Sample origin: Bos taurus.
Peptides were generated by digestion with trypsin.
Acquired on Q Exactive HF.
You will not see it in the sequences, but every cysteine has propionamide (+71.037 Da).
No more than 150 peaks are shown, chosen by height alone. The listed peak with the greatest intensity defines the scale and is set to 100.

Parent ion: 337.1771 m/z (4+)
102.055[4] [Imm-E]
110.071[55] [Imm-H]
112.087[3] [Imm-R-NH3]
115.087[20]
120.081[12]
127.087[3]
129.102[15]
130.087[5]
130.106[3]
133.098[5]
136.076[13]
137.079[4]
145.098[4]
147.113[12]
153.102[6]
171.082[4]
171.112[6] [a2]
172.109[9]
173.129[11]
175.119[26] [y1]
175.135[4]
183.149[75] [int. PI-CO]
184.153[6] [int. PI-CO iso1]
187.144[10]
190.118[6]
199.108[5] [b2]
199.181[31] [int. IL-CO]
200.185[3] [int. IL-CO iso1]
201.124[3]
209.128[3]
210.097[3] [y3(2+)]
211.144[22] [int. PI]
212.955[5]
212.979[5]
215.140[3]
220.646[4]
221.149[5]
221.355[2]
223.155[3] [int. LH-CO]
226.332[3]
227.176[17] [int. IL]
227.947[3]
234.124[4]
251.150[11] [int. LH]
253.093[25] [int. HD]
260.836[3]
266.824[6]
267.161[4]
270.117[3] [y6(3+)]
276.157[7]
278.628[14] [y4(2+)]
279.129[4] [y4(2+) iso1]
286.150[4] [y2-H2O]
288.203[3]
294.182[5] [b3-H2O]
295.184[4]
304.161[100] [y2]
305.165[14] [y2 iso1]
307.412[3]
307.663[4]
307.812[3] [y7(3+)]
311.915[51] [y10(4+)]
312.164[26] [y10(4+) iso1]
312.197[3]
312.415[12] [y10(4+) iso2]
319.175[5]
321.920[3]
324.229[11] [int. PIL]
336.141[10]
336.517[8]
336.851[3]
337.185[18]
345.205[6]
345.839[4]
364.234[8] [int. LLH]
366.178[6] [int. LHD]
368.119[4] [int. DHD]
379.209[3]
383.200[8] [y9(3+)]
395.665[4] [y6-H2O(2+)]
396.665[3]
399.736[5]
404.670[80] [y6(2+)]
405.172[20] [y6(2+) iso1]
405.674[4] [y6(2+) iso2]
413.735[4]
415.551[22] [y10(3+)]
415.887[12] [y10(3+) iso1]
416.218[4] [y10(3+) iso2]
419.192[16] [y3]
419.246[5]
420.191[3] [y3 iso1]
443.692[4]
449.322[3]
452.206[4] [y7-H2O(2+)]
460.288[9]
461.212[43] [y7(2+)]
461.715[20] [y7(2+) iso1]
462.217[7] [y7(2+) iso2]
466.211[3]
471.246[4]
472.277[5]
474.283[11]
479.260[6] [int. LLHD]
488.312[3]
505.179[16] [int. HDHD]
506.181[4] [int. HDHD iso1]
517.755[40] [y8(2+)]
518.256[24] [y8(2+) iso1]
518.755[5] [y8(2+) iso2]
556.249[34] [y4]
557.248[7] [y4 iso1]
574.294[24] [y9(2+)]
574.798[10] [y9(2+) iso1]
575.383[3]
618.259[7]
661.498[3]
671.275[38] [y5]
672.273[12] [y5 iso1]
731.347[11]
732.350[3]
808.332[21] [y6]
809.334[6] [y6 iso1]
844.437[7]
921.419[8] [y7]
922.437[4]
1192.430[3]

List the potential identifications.
TPILLHDHDER
Estimated confidence: 0.99
Runners-up: -